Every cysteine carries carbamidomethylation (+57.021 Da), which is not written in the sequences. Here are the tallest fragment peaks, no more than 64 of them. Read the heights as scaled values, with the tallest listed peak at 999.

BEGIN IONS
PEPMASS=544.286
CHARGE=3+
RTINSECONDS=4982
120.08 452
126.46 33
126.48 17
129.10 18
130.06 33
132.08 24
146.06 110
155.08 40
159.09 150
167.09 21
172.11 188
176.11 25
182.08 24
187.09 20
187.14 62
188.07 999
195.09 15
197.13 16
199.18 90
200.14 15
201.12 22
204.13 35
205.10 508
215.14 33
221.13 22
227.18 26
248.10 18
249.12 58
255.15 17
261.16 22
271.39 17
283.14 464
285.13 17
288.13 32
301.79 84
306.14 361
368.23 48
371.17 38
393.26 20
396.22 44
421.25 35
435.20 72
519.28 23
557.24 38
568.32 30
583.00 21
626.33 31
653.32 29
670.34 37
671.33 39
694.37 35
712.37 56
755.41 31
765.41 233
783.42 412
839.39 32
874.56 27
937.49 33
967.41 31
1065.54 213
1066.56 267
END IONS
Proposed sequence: LLGHFGSAPGQIFTW
Confidence: 0.99
Molecular formula: C79H111N19O19; Calculated mass: 1629.8304 Da; Bond coverage: 9 of 14; Termini: one end was not made by the enzyme; Order not shown by the fragments: G3-H4, G6-S7, P9-G10, I12-F13
Annotation: 205.10 (y1+); 283.14 (int(PGQ)); 120.08 (immonium F); 783.42 (b8+); 306.14 (y2+); 765.41 (b8-H2O+); 1065.54 (b11+); 159.09 (immonium W); 199.18 (a2+); 435.20 (y3-H2O+); 249.12 (int(FT)); 712.37 (b7+); 396.22 (int(PGQI)); 155.08 (int(PG)); 421.25 (b4+); 937.49 (b10+); 288.13 (y2-H2O+); 568.32 (b5+); 227.18 (b2+); 221.13 (int(FT-CO)); 261.16 (int(IF)); 167.09 (int(GH-CO)); 393.26 (a4+); 285.13 (int(HF)); 195.09 (int(GH))

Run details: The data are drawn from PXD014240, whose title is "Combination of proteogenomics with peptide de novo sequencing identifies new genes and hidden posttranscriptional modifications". Sample source (organism): Sordaria macrospora. Recorded for this sample: strain: R19027 (wild type); genotype: wild type; genome: PRJNA391581; material: mycelium; time: 7 days; medium: BMM liquid medium; method: trypsin digestion, pH 8. Peptides were generated by digestion with trypsin.